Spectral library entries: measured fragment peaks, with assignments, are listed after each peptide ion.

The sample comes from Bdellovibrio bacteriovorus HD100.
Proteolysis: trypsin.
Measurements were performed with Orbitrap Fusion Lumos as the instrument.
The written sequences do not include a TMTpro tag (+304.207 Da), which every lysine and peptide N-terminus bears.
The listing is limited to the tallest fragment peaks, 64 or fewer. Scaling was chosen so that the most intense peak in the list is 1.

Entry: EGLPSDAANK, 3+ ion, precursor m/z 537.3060
167.055  0.05
223.064  0.01
226.822  0.08
230.169  0.03
239.095  0.02
281.050  0.03
282.051  0.04
282.108  0.19 internal PSD-H2O
283.185  0.01 y2++
299.061  0.20
300.061  0.22
300.118  0.27 internal PSD
305.214  0.08 intact tag
325.150  0.02
344.976  0.03
345.976  0.03
359.027  0.03
360.027  0.05
371.155  0.07 internal PSDA
388.287  0.09
415.036  0.04
416.036  0.14
434.256  0.05 b1
443.235  0.02
451.319  0.20 y1
461.304  0.03
490.274  0.02
491.278  0.26 b2
504.108  0.02
547.348  0.01 y2-H2O
548.335  0.07 y2-NH3
564.361  0.02
565.362  0.31 y2
576.368  0.25 a3
586.352  0.01 b3-H2O
603.359  0.05
604.361  1.00 b3
619.371  0.03 y3-NH3
636.399  0.14 y3
662.366  0.01
707.437  0.04 y4
770.435  0.01 b5-H2O
788.443  0.02 b5
822.464  0.01 y5
903.472  0.14 b6
909.498  0.02 y6
974.512  0.02 b7
Chance of being right: 0.99

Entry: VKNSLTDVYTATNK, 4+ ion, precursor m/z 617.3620
136.075  0.08 Imm-Y
173.128  0.10
201.123  0.03
214.119  0.02
217.081  0.02
226.821  0.14
230.170  0.07
233.181  0.03
245.077  0.02
275.699  0.03
305.214  0.08 intact tag
323.224  0.19
325.219  0.02
340.553  0.02
376.288  0.02 a1
388.287  0.08
398.501  0.04
398.750  0.06
404.283  0.08 b1
418.796  0.09 b2++
420.022  0.09
451.320  1.00 y1
480.049  0.06
480.299  0.18
480.550  0.16
487.326  0.16
519.332  0.13 b4++
531.333  0.07
548.079  0.08
548.329  0.17
550.388  0.34
565.363  0.08 y2
569.026  0.11
575.874  0.08 b5++
639.728  0.17
640.063  0.31
651.436  0.35
683.912  0.50 b7++
730.100  0.13
730.435  0.43
733.446  0.18 b8++
764.119  0.09
773.450  0.23
814.979  0.05 b9++
844.917  0.11
845.416  0.14
847.419  0.05
879.024  0.05
902.566  0.02
928.558  0.03
932.064  0.02
934.040  0.02
934.542  0.03
959.590  0.03
973.646  0.03
1014.583  0.09
1017.583  0.05
1079.605  0.06
1083.113  0.04
1159.671  0.02
1177.679  0.02
1208.687  0.02
1216.669  0.02
1527.686  0.03
Chance of being right: 0.99

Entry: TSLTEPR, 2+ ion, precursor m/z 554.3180
212.139  0.02
213.124  0.01
226.822  0.10
230.170  0.04
233.181  0.01
254.161  0.02 y2-H2O
255.145  0.20 y2-NH3
272.171  1.00 y2
301.058  0.01
305.215  0.02 intact tag
345.211  0.01
355.069  0.01
357.069  0.02
362.236  0.01
366.177  0.02
378.269  0.01 a1
401.214  0.01 y3
406.261  0.06 b1
475.284  0.02 b2-H2O
493.294  0.10 b2
502.261  0.02 y4
532.307  0.03
545.315  0.04 prec-H2O++
578.385  0.04 a3
588.367  0.02 b3-H2O
606.378  0.11 b3
615.345  0.02 y5
663.393  0.03
679.430  0.02 a4
689.415  0.07 b4-H2O
702.377  0.04 y6
707.425  0.15 b4
792.445  0.03
803.427  0.02
808.474  0.09 a5
818.456  0.09 b5-H2O
836.468  0.35 b5
860.451  0.02
875.465  0.02
876.462  0.02
878.473  0.07
891.474  0.01
934.492  0.05
946.498  0.39
948.498  0.35
949.506  0.35
951.514  0.32
952.514  0.38
977.496  0.05
Chance of being right: 0.99